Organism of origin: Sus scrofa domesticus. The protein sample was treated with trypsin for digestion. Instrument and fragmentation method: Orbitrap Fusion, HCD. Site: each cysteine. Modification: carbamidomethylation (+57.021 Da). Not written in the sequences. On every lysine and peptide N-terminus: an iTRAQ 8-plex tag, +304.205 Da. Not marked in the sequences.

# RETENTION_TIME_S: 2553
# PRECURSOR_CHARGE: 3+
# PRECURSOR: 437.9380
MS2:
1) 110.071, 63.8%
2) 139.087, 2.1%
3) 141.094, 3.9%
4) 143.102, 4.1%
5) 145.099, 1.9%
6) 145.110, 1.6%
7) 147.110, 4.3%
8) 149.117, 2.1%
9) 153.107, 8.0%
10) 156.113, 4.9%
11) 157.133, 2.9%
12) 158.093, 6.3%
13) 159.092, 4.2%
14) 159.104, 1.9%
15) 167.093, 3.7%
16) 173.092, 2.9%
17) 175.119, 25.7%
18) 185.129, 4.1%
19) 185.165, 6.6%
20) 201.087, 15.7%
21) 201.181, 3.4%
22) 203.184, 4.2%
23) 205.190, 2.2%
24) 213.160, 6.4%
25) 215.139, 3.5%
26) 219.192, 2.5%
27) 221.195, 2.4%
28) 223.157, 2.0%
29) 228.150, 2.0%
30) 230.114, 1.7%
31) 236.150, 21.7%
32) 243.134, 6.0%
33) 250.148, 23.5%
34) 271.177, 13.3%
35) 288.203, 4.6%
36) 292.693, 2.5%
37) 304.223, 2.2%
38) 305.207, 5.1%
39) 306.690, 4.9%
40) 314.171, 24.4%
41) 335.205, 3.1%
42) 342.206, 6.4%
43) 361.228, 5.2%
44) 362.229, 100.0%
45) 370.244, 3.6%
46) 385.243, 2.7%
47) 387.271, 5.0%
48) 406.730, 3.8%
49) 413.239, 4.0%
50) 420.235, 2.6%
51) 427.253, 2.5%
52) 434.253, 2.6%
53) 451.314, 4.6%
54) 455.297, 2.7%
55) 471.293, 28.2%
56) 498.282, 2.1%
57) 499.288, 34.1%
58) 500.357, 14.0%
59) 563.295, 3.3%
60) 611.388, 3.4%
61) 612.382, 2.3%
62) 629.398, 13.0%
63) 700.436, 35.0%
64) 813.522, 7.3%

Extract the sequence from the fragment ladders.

The neutral mass is 1310.792 Da for the 3+ precursor at m/z 437.9380.

The y ladder begins at 19.018 (water plus a proton) and is read from the C-terminus:
y1 175.119: +156.101 = R
y2 288.203: +113.084 = L/I
y3 387.271: +99.068 = V
y4 500.357: +113.086 = L/I
y5 629.398: +129.041 = E
y6 700.436: +71.038 = A
y7 813.522: +113.086 = L/I
Last y ion to MH+: 498.28 = tentatively G + H, after taking off the terminal +304.21, order unknown

The b series is read from the N-terminus and starts from a proton (1.007):
b1 362.229: +361.222 = G with the terminal +304.21
b2 499.288: +137.059 = H
b3 612.382: +113.094 = L/I

The matching sequence is GHIAELVLR, which has a calculated mass of 1310.798 Da. Telling L from I takes more than these masses.

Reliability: secure
Identified fragments: 175.119: y1; 288.203: y2; 387.271: y3; 500.357: y4; 629.398: y5; 700.436: y6; 813.522: y7; 362.229: b1; 499.288: b2; 250.148: b2^2; 612.382: b3; 306.690: b3^2; 342.206: b4^2; 406.730: b5^2; 158.093: y1-NH3; 271.177: y2-NH3; 370.244: y3-NH3; 611.388: y5-H2O; 471.293: a2; 157.133: IA-CO internal; 173.092: AE-CO internal; 185.129: IA internal; 185.165: LV-CO internal; 201.087: AE internal; 213.160: LV internal; 215.139: EL-CO internal; 243.134: EL internal; 314.171: IAE internal; 413.239: AELV internal; 427.253: IAEL internal; 110.071: imm H